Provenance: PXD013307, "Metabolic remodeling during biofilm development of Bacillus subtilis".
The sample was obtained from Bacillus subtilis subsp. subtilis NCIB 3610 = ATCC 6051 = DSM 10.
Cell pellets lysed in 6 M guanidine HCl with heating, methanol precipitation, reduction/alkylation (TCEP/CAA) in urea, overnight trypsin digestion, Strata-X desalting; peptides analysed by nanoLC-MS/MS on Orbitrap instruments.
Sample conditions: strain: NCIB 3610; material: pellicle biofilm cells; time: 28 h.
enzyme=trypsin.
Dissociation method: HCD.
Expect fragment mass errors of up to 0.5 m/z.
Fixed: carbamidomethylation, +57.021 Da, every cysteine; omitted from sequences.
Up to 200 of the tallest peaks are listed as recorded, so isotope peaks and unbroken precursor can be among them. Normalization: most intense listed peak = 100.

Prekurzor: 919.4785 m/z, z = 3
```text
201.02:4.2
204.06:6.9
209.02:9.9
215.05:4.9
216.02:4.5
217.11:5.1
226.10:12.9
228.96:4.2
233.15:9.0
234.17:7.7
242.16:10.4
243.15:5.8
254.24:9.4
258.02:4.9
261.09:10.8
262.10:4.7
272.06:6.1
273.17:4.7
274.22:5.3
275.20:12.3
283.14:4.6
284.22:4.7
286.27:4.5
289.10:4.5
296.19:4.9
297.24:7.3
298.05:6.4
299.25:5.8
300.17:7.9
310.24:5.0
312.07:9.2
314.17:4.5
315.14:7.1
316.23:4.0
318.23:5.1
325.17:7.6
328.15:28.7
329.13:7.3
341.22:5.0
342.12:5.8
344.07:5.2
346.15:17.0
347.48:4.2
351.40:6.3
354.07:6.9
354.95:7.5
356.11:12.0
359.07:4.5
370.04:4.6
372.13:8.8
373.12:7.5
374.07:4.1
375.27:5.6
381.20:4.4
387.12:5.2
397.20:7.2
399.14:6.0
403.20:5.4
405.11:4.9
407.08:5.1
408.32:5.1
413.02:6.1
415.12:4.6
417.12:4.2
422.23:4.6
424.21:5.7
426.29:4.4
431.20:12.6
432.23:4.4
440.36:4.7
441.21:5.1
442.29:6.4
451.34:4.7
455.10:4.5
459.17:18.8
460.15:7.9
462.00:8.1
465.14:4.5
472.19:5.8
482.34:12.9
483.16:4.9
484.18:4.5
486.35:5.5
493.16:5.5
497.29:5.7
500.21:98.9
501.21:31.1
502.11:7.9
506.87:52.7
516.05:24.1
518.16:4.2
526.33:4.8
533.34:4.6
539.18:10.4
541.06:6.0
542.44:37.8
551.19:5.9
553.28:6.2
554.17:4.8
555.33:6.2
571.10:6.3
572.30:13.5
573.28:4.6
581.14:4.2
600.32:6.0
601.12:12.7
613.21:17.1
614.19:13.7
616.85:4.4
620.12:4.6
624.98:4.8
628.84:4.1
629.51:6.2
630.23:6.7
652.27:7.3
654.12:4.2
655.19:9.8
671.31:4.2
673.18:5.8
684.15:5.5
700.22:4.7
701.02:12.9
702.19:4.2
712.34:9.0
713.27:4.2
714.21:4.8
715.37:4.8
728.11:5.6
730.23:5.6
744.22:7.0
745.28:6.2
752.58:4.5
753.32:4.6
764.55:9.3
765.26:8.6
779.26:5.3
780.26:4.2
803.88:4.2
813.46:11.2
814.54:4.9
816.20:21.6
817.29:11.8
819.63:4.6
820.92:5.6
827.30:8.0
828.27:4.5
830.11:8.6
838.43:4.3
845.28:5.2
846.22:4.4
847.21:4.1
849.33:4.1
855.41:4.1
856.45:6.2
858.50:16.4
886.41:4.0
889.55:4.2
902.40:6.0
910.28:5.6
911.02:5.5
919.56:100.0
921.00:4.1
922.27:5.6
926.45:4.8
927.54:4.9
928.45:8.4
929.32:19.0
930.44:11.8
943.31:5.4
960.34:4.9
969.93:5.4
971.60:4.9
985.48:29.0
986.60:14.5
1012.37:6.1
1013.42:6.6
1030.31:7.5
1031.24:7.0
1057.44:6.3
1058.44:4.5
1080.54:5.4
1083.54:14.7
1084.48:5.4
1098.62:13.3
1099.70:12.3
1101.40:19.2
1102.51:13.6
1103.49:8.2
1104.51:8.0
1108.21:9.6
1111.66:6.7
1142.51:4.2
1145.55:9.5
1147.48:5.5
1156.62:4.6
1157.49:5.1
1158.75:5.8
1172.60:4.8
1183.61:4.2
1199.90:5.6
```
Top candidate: HAYEEADITAVPTFIIGDTVIPGAAGK - 99%
Modifications: none
Formula: C125H194N30O40
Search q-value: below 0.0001
Protein match: Uncharacterized protein YwbO (ywbO, P39598)
Observed mass: 2755.414 Da
What each peak is: {"204.06": "y2", "209.02": "b2", "275.20": "y3", "328.15": "y4-H2O", "346.15": "y4", "372.13": "b3", "403.20": "y5", "500.21": "y6", "506.87": "b9-H2O(2+)", "613.21": "y7", "630.23": "b5", "712.34": "y8", "713.27": "y8 iso1", "813.46": "y9", "814.54": "y9 iso1", "816.20": "b7", "817.29": "b7 iso1", "830.11": "b15(2+)", "928.45": "y10", "929.32": "b8", "930.44": "b8 iso1", "985.48": "y11", "986.60": "y11 iso1", "1098.62": "y12", "1101.40": "b10", "1102.51": "b10 iso1"}